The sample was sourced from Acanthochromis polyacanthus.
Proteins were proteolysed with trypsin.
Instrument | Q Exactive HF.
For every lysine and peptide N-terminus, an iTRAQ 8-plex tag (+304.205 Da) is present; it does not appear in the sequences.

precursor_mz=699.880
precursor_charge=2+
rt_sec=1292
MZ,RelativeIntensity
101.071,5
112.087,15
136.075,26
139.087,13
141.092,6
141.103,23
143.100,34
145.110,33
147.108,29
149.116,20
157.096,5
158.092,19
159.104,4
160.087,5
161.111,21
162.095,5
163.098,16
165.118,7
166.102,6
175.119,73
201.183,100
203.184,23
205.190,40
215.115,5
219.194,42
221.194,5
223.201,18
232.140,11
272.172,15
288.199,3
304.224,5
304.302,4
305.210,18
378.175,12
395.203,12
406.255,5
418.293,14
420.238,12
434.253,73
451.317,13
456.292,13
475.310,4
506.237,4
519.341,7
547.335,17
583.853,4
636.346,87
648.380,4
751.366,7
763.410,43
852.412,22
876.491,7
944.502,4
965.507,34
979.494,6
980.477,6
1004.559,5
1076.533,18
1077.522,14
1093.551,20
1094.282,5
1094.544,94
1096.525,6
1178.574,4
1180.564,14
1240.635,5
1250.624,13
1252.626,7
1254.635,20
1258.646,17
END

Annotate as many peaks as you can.
- y1 +R, 175.12
- y2 +G, 232.14
- y3 +Y, 395.20
- y5 +IQ, 636.35
- y6 +D, 751.37
- y7 +T, 852.41
- y8 +L, 965.51
- b1 +E, 434.25
- b2 +L, 547.34
- b3 +T, 648.38
- b4 +D, 763.41
- b5 +I, 876.49
- b6 +Q, 1004.56
- y1-NH3, 158.09
- y2-NH3, 215.12
- y3-NH3, 378.18
- y4-NH3, 506.24
- a1, 406.26
- a2, 519.34
- Imm-Q, 101.07
- Imm-R-NH3, 112.09
- Imm-Y, 136.08
- intact tag, 305.21

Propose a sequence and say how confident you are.
ELTDIQYGR, probability 0.99